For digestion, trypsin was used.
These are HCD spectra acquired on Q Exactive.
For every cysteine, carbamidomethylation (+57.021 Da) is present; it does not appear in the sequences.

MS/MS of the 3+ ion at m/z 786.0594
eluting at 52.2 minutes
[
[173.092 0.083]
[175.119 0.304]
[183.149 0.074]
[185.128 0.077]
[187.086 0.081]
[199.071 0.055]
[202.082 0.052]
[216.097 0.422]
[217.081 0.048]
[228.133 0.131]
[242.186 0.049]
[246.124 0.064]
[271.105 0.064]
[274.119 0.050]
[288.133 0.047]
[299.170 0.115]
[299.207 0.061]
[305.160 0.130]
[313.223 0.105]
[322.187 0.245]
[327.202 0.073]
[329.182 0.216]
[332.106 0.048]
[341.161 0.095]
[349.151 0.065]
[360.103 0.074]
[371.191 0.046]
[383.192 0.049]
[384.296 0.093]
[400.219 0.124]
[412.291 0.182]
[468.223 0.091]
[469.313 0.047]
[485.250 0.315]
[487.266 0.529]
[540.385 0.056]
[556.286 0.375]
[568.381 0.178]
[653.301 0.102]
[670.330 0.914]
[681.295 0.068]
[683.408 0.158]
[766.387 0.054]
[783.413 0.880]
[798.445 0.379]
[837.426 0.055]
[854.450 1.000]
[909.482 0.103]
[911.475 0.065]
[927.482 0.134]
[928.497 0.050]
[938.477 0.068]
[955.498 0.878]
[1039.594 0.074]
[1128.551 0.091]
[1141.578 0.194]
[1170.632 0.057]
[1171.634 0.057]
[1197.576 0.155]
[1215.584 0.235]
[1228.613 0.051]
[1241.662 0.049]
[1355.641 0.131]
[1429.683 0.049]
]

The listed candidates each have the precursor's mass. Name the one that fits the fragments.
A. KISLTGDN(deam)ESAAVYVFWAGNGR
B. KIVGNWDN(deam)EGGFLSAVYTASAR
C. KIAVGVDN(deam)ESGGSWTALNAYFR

Choice C (KIAVGVDN(deam)ESGGSWTALNAYFR).

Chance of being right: 99%
Assignments:
m/z 175.119: y1 +R
m/z 322.187: y2 +F
m/z 485.250: y3 +Y
m/z 556.286: y4 +A
m/z 670.330: y5 +N
m/z 783.413: y6 +L
m/z 854.450: y7 +A
m/z 955.498: y8 +T
m/z 1141.578: y9 +W
m/z 1228.613: y10 +S
m/z 1429.683: y13 +SGG
m/z 242.186: b2 +KI
m/z 313.223: b3 +A
m/z 412.291: b4 +V
m/z 469.313: b5 +G
m/z 568.381: b6 +V
m/z 683.408: b7 +D
m/z 927.482: b9 +N(deam)E
m/z 1128.551: b12 +SGG
m/z 1215.584: b13 +S
m/z 305.160: y2-17
m/z 468.223: y3-17
m/z 653.301: y5-17
m/z 766.387: y6-17
m/z 837.426: y7-17
m/z 938.477: y8-17
m/z 1197.576: b13-18
m/z 384.296: a4
m/z 540.385: a6
m/z 173.092: int. TA
m/z 185.128: int. IA
m/z 199.071: int. ES-18
m/z 202.082: int. SGG
m/z 217.081: int. ES
m/z 228.133: int. LN
m/z 246.124: int. SW-28
m/z 274.119: int. SW
m/z 288.133: int. WT
m/z 299.170: int. ALN
m/z 327.202: int. AVGV
m/z 332.106: int. N(deam)ES
m/z 349.151: int. NAY
m/z 360.103: int. DN(deam)E
m/z 371.191: int. VGVD
m/z 400.219: int. TALN